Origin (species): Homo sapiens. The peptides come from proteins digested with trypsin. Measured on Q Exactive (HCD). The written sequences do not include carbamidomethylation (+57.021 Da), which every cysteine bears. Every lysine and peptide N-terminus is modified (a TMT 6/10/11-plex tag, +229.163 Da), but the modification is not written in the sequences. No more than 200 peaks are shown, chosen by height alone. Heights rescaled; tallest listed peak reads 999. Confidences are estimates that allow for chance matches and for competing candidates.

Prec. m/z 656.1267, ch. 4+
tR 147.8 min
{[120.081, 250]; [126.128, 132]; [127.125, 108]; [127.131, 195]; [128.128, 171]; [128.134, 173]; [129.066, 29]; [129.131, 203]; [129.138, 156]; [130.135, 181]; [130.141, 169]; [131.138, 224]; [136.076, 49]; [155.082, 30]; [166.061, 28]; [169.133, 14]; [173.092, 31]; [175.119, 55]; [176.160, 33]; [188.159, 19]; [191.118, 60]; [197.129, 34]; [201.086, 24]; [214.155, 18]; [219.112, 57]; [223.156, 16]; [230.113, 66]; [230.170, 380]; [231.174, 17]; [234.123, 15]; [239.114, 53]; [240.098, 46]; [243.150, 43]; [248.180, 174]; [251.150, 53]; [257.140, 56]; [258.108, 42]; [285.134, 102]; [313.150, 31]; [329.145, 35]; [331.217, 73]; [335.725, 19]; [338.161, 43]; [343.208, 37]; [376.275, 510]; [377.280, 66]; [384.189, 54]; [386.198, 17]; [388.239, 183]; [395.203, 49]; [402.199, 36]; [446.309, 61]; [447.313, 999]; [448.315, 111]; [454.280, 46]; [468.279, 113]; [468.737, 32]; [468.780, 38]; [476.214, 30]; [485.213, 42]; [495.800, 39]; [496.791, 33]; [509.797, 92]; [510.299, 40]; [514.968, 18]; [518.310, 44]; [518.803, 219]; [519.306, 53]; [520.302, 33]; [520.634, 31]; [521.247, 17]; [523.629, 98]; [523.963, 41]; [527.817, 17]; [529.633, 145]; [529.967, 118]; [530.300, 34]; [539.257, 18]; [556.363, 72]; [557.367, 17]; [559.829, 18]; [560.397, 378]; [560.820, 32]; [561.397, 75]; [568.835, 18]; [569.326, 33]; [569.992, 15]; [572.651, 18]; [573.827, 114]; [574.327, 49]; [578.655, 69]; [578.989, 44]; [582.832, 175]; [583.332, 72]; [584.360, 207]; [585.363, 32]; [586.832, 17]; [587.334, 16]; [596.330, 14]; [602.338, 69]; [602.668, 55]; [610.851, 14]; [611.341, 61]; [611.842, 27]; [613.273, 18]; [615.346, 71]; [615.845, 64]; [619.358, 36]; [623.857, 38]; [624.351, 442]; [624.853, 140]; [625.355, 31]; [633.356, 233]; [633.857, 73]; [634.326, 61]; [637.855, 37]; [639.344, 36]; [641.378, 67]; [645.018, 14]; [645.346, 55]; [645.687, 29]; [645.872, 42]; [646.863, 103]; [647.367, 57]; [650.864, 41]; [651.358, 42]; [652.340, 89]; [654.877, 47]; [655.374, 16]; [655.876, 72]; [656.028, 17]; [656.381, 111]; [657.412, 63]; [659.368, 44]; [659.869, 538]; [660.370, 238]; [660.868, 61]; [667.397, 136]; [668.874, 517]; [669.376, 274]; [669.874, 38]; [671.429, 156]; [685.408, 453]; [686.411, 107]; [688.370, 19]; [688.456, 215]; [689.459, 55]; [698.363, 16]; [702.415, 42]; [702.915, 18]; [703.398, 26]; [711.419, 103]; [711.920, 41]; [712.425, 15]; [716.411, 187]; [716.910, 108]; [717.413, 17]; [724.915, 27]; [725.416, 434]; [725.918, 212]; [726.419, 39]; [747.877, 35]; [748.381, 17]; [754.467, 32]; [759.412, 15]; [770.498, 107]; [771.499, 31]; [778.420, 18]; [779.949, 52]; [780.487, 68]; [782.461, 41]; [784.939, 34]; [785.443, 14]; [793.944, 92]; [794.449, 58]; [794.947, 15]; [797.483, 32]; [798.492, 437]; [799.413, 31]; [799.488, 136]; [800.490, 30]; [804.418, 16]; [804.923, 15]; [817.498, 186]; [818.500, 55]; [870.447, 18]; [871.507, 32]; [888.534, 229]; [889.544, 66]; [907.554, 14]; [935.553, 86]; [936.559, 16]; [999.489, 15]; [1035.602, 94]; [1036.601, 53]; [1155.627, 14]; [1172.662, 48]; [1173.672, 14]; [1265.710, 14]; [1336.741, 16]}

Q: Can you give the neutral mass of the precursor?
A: The m/z less the proton mass (1.00728), all multiplied by 4, is 2620.478 Da.

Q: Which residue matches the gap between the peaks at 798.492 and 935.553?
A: A residue mass of 137.059, that of histidine (H), matches the observed gap of 137.061.

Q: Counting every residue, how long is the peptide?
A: 20 residues in total.

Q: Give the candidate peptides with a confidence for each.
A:
  TGPVTLHTQTAIHFAEQIAK, 0.99

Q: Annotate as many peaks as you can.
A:
120.081 → imm F
126.128 → reporter ion
127.125 → reporter ion
127.131 → reporter ion
128.128 → reporter ion
128.134 → reporter ion
129.131 → reporter ion
129.138 → reporter ion
130.135 → reporter ion
130.141 → reporter ion
131.138 → reporter ion
155.082 → internal-GP
169.133 → internal-PV-CO
173.092 → internal-TA
191.118 → internal-FA-CO
197.129 → internal-PV
201.086 → internal-AE
219.112 → internal-FA
223.156 → internal-LH-CO
230.113 → internal-TQ
230.170 → tag ion
231.174 → tag ion M+1
239.114 → internal-HT
240.098 → internal-EQ-H2O
251.150 → internal-LH
257.140 → internal-HF-CO
258.108 → internal-EQ
285.134 → internal-HF
329.145 → internal-AEQ
331.217 → b1
376.275 → y1
377.280 → y1 M+1
388.239 → b2
402.199 → internal-TQTA
447.313 → y2
448.315 → y2 M+1
468.279 → b7²⁺
468.780 → b7²⁺ M+1
476.214 → internal-FAEQ
485.213 → internal-HFAE
509.797 → b8-H2O²⁺
510.299 → b8-H2O²⁺ M+1
518.310 → y7²⁺
518.803 → b8²⁺
519.306 → b8²⁺ M+1
529.633 → b13³⁺
529.967 → b13³⁺ M+1
530.300 → b13³⁺ M+2
556.363 → a4
557.367 → a4 M+1
560.397 → y3
561.397 → y3 M+1
573.827 → b9-H2O²⁺
574.327 → b9-H2O²⁺ M+1
578.655 → b14³⁺
578.989 → b14³⁺ M+1
582.832 → b9²⁺
583.332 → b9²⁺ M+1
584.360 → b4
585.363 → b4 M+1
586.832 → y8²⁺
587.334 → y8²⁺ M+1
602.338 → b15³⁺
602.668 → b15³⁺ M+1
624.351 → b10-H2O²⁺
624.853 → b10-H2O²⁺ M+1
625.355 → b10-H2O²⁺ M+2
633.356 → b10²⁺
633.857 → b10²⁺ M+1
645.346 → b16³⁺
657.412 → a5
659.869 → b11-H2O²⁺
660.370 → b11-H2O²⁺ M+1
660.868 → b11-H2O²⁺ M+2
667.397 → b5-H2O
668.874 → b11²⁺
669.376 → b11²⁺ M+1
669.874 → b11²⁺ M+2
671.429 → y4-NH3
685.408 → b5
686.411 → b5 M+1
688.456 → y4
689.459 → y4 M+1
716.411 → b12-H2O²⁺
716.910 → b12-H2O²⁺ M+1
717.413 → b12-H2O²⁺ M+2
725.416 → b12²⁺
725.918 → b12²⁺ M+1
726.419 → b12²⁺ M+2
770.498 → a6
771.499 → a6 M+1
780.487 → b6-H2O
784.939 → b13-H2O²⁺
785.443 → b13-H2O²⁺ M+1
793.944 → b13²⁺
794.449 → b13²⁺ M+1
794.947 → b13²⁺ M+2
798.492 → b6
817.498 → y5
818.500 → y5 M+1
871.507 → y6-NH3
888.534 → y6
889.544 → y6 M+1
907.554 → a7
935.553 → b7
936.559 → b7 M+1
1035.602 → y7
1036.601 → y7 M+1
1155.627 → y8-NH3
1172.662 → y8
1173.672 → y8 M+1
1265.710 → b10
1336.741 → b11

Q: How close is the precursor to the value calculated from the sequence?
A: m/z (calc) = 656.1258; error = +1.3 ppm.

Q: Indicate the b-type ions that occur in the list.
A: b1, b2, b4, b5, b6, b7, b8, b9, b10, b11, b12, b13, b14, b15 and b16.

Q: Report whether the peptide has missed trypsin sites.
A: Zero missed sites.

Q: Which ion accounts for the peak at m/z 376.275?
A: m/z 376.275 is labelled y1, which refers to the last residue (K), charge 1+.